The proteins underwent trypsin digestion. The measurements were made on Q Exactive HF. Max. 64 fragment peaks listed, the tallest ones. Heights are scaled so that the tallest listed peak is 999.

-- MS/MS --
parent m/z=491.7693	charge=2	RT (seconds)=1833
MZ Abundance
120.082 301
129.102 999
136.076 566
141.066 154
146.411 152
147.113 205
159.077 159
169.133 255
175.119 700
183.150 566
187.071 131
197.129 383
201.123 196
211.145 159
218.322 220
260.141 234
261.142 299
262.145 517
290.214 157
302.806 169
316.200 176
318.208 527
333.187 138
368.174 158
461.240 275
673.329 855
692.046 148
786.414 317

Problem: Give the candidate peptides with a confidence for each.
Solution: VPLPDQASR (confidence 0.99)

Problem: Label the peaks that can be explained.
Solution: 169.133 = a2, 175.119 = y1, 197.129 = b2, 333.187 = y3, 461.240 = y4, 673.329 = y6, 786.414 = y7

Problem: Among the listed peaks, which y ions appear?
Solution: y1, y3, y4, y6 and y7.

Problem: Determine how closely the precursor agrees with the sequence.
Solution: The calculated value is m/z 491.7694, and the resulting error is -0.3 ppm.